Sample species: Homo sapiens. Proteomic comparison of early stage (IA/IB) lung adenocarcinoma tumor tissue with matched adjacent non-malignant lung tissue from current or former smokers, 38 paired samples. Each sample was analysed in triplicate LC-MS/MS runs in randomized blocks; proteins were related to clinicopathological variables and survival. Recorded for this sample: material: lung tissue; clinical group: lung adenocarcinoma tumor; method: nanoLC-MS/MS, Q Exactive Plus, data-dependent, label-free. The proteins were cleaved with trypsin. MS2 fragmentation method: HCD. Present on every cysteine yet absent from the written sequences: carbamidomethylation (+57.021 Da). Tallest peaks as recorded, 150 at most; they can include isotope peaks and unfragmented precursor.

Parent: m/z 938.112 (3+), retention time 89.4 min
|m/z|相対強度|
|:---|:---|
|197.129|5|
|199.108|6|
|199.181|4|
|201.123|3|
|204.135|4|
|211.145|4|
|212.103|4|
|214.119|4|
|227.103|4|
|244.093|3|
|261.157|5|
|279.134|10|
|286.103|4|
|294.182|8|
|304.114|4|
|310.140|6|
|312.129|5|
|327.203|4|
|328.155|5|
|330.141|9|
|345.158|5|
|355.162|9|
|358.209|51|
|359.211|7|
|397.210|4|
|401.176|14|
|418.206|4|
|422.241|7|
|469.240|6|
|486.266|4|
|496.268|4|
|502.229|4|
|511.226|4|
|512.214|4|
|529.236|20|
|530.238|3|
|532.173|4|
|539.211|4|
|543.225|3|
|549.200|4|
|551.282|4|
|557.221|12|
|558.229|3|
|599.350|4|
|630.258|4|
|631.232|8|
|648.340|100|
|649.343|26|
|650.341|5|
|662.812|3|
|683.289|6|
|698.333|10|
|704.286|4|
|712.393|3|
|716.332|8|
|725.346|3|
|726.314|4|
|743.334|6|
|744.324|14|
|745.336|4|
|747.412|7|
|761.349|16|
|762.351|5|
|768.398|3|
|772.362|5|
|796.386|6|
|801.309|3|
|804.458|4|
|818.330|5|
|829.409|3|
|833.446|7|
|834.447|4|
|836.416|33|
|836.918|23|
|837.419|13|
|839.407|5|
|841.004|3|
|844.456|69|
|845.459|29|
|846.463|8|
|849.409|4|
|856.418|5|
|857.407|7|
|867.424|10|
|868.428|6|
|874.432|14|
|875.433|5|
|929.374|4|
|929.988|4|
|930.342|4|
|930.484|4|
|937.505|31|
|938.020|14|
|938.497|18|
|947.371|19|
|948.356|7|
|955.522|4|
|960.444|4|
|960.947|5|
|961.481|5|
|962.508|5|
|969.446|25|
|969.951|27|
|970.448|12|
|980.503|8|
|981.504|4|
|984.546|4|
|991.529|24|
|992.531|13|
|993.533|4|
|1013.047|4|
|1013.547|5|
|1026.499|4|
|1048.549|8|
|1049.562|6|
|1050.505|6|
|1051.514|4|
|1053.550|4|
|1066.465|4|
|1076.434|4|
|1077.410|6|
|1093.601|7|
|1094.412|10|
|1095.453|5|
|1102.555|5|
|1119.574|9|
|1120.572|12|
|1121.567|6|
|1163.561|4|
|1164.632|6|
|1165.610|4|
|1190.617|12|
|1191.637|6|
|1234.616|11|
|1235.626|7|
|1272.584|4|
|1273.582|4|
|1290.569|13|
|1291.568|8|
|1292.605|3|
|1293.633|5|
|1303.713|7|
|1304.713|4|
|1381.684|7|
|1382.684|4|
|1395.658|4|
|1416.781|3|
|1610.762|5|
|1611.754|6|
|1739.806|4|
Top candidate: SSEMNVLIPTEGGDFNEFPVPEQFK as its M+1 isotope
Confidence: strong, 90%
Other contenders: n/a
Modified residues: none
Matched intensity: 47%
Bonds covered: 16 of 24
Protein match: Adenylyl cyclase-associated protein 1 (CAP1, Q01518)
Location: 434-458
Organism: Homo sapiens
Observed mass: 2811.314 Da (M+1 peak)
Assigned peaks: int PV = 197.129, int PT = 199.108, int IP = 211.145, int NV = 214.119, int PE = 227.103, int NE = 244.093, b3-H2O+ = 286.103, y2+ = 294.182, b3+ = 304.114, int NVL = 327.203, int MNV = 345.158, int PEQ = 355.162, y3+ = 422.241, y8++ = 496.268, int PEQF = 502.229, b5-NH3+ = 532.173, b5+ = 549.200, y4+ = 551.282, int PTEGGD = 557.221, int PTEGGD iso1 = 558.229, b6-H2O+ = 630.258, b6-NH3+ = 631.232, y5+ = 648.340, y5+ iso1 = 649.343, y5+ iso2 = 650.341, b7-H2O+ = 743.334, b7-NH3+ = 744.324, y6+ = 747.412, b7+ = 761.349, b7+ iso1 = 762.351, y7+ = 844.456, y7+ iso1 = 845.459, y7+ iso2 = 846.463, b8-H2O+ = 856.418, b8-NH3+ = 857.407, b8+ = 874.432, b8+ iso1 = 875.433, y17-H2O++ = 960.444, y17-H2O++ iso1 = 960.947, y17++ = 969.446, y17++ iso1 = 969.951, y17++ iso2 = 970.448, y8+ = 991.529, y8+ iso1 = 992.531, y8+ iso2 = 993.533, y9-H2O+ = 1102.555, y9+ = 1120.572, y9+ iso1 = 1121.567, y10+ = 1234.616, y10+ iso1 = 1235.626, y11+ = 1381.684, y11+ iso1 = 1382.684, y14+ = 1610.762, y14+ iso1 = 1611.754, y15+ = 1739.806